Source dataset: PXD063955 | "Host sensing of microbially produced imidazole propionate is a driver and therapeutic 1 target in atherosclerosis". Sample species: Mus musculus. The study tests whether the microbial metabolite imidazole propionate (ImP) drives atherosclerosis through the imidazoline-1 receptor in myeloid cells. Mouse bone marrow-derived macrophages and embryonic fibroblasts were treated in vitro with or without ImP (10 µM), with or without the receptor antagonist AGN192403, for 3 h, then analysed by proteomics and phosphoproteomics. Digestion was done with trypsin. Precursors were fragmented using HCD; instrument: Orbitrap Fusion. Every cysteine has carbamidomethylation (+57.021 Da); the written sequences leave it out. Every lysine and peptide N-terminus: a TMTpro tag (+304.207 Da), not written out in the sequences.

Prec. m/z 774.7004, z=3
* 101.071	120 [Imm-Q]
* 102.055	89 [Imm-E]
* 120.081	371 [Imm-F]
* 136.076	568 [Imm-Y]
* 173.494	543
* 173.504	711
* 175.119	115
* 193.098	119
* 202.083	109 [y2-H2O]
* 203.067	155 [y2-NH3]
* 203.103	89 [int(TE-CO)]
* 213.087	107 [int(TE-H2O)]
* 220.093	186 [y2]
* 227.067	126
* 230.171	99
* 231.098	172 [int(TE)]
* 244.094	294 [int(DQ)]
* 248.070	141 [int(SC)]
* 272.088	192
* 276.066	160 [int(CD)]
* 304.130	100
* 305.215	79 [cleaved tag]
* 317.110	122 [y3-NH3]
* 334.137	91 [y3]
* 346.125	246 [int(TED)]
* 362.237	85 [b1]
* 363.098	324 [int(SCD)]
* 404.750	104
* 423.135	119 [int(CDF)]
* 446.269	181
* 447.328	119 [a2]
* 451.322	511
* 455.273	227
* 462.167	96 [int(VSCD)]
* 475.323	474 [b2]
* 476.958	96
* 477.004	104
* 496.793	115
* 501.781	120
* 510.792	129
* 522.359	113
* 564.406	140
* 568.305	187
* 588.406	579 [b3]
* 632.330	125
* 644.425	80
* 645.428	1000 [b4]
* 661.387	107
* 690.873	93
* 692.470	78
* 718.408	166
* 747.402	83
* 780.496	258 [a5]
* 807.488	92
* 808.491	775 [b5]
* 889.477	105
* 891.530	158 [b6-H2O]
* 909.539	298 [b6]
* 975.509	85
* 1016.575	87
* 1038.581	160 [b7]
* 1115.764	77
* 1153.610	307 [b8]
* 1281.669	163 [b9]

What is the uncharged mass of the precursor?
First m/z − 1.00728, then × 3: 2321.079 Da.

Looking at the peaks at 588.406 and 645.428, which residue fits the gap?
The gap equals 57.022 and corresponds to glycine (G), which has a residue mass of 57.021.

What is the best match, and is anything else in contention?
* GILGYTEDQVVSCDFNSN (0.99)

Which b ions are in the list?
b1, b2, b3, b4, b5, b6, b7, b8 and b9.

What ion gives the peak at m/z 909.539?
Ion: b6. m/z: 909.539. Corresponds to the first 6 residues (GILGYT), charge 1+.

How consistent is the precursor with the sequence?
Calculation gives m/z 774.7008, hence an error of -0.5 ppm.